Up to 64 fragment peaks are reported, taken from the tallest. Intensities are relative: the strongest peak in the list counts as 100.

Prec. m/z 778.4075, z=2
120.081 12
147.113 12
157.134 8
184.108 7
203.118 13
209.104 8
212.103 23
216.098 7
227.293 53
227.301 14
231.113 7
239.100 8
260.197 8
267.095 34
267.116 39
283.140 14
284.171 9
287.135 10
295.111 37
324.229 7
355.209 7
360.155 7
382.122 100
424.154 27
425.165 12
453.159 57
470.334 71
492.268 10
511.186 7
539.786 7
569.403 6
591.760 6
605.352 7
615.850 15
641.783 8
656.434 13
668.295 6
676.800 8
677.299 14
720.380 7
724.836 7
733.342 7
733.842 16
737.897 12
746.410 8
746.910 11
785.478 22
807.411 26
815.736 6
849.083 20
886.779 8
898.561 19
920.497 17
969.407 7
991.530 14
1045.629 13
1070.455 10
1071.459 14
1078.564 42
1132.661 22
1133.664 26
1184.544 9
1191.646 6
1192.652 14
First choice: M[Oxidation]FESFIESVPLLK
Match confidence: 99%
PTMs: oxidation on M1
Monoisotopic mass: 1554.8004 Da
Precursor mass error: +0.1 ppm
Explained intensity: 35%
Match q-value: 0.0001
Taxon: Homo sapiens
Observed mass: 1554.800 Da
Fragment matches:
470.334 → y(4)
267.116 → a(2)
295.111 → b(2)
424.154 → b(3)
1133.664 → y(10) iso1
785.478 → y(7)
1132.661 → y(10)
898.561 → y(8)
1045.629 → y(9)
656.434 → y(6)
120.081 → imm(F)
147.113 → y(1)
746.910 → prec-CH4SO++ iso1
260.197 → y(2)
746.410 → prec-CH4SO++
511.186 → b(4)
969.407 → b(8)-H2O
231.113 → b(2)-CH4SO
360.155 → b(3)-CH4SO
324.229 → PLL internal
569.403 → y(5)

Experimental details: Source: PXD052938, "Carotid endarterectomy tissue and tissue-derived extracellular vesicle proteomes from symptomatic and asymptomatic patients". The sample was obtained from Homo sapiens. Proteins were cut into peptides with trypsin. Instrument = Orbitrap Exploris 480; fragmentation = HCD.